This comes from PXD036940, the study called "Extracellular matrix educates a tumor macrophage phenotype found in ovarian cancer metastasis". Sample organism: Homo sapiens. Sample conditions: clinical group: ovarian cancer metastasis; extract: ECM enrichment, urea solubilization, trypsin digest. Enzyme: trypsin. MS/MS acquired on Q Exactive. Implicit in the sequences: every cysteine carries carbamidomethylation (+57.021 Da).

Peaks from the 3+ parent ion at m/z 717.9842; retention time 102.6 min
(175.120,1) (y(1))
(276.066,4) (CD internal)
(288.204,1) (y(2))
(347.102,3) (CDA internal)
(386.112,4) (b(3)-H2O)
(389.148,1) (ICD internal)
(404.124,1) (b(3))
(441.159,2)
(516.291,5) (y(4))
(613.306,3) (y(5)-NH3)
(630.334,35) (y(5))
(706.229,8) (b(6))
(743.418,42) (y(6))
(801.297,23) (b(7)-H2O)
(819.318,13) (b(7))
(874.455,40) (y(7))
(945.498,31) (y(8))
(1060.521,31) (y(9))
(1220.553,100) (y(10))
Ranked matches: {"ECNMGNLICDAMINNNLR": "99%"}
Monoisotopic mass: 2150.9329 Da
Precursor mass error: -1.0 ppm
Backbone bonds with an ion: 12 of 17
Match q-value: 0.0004
Protein's organism: Homo sapiens
Measured neutral mass: 2150.931 Da